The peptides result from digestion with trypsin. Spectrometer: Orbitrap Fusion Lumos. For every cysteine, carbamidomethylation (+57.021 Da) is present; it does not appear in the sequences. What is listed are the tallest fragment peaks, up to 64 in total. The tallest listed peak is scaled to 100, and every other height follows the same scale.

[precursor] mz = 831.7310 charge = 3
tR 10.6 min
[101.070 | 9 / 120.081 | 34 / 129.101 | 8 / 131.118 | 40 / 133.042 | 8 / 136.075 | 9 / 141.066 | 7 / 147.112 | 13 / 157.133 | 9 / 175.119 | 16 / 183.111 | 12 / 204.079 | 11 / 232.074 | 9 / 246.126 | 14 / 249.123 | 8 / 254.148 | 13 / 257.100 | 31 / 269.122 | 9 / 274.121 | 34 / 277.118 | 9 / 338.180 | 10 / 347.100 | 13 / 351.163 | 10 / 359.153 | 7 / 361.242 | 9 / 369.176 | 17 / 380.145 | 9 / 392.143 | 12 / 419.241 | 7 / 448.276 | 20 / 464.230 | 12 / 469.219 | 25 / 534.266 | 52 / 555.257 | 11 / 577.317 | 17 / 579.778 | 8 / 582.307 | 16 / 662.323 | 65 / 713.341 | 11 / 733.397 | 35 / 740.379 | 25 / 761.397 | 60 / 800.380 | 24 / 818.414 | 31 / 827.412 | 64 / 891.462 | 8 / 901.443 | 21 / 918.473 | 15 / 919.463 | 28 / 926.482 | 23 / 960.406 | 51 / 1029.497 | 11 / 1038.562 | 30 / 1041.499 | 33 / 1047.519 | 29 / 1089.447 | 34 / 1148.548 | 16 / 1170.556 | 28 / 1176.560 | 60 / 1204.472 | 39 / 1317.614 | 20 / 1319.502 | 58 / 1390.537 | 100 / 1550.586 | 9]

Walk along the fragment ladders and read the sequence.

Neutral mass 2492.171 Da (precursor m/z 831.7310, 3+).

Beginning at water plus a proton (19.018), read the y ions from the C-terminus:
y1 147.112: +128.094 = K
y3 361.242: +214.130 = a gap that may be L/I + T (this step gives no order)
y4 448.276: +87.034 = S
y5 577.317: +129.041 = E
y6 740.379: +163.062 = Y
y7 827.412: +87.033 = S
y8 926.482: +99.070 = V
y9 1041.499: +115.017 = D
y10 1170.556: +129.057 = E
y11 1317.614: +147.058 = F
The last y ion falls 1175.56 short of MH+, which corresponds to a gap, not read here

b series read N-terminus first; origin at a proton (1.007):
b? 419.241: +418.234 = a gap, not read here
b? 534.266: +115.025 = D
b? 662.323: +128.057 = Q
b? 761.397: +99.074 = V
b? 818.414: +57.017 = G
b? 919.463: +101.049 = T
b? 1047.519: +128.056 = Q
b? 1176.560: +129.041 = E

Partial sequence: <gap 418.234>DQVGTQEFEDVSYES<gap 214.130>K.

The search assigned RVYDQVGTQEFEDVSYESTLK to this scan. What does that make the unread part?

- RVY: calculated 418.233, observed 418.234
- TL: calculated 214.132, observed 214.130
The whole peptide comes to 2492.171 Da, against 2492.171 measured.

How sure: almost certain, 99%
Fragment annotation:
- imm. Q, 101.070
- b2-NH3 2+, 120.081
- y1-H2O, 129.101
- imm. Y, 136.075
- y1, 147.112
- internal-EF-CO, 249.123
- internal-EF, 277.118
- internal-TQE, 359.153
- y3, 361.242
- internal-SYE, 380.145
- internal-FED, 392.143
- b3, 419.241
- y4, 448.276
- b4, 534.266
- y5, 577.317
- b10-H2O 2+, 579.778
- b5, 662.323
- a6, 733.397
- y6, 740.379
- b6, 761.397
- b7, 818.414
- y7, 827.412
- a8, 891.462
- b8-H2O, 901.443
- b8, 919.463
- y8, 926.482
- b9-H2O, 1029.497
- y9, 1041.499
- b9, 1047.519
- y10, 1170.556
- b10, 1176.560
- y11, 1317.614